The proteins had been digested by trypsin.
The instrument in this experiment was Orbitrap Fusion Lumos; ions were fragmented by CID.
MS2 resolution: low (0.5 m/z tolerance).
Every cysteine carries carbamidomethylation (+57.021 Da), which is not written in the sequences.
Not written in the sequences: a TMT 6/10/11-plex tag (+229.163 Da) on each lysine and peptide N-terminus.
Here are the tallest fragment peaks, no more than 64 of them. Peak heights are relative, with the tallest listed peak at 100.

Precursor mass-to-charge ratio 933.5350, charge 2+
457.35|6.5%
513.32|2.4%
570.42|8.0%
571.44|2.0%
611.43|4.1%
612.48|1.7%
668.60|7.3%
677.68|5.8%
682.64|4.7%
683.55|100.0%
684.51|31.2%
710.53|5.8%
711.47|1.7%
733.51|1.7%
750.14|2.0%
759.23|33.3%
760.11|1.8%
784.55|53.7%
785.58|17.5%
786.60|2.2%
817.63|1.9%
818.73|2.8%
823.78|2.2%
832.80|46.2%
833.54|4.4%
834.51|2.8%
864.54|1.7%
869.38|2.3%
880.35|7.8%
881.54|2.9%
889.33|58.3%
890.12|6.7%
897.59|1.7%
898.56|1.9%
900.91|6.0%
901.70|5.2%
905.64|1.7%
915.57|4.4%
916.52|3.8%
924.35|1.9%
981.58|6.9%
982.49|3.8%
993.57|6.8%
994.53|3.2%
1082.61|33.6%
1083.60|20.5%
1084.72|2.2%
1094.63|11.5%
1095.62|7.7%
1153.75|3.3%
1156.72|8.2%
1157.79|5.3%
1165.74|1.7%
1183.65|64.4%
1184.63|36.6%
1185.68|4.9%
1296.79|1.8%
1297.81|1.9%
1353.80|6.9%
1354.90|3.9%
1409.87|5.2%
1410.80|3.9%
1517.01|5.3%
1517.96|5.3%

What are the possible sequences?
1. NILITPGSQSLYFLA (0.99)

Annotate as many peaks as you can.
[(457.35, "b2"), (513.32, "y4"), (570.42, "b3"), (571.44, "b3 M+1"), (683.55, "b4"), (684.51, "b4 M+1"), (784.55, "b5"), (785.58, "b5 M+1"), (864.54, "b6-NH3"), (1082.61, "y10"), (1083.60, "y10 M+1"), (1153.75, "b9"), (1183.65, "y11"), (1184.63, "y11 M+1"), (1353.80, "b11"), (1354.90, "b11 M+1"), (1409.87, "y13"), (1410.80, "y13 M+1"), (1517.01, "b12"), (1517.96, "b12 M+1")]

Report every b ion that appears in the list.
b2, b3, b4, b5, b9, b11 and b12.

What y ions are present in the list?
y4, y10, y11 and y13.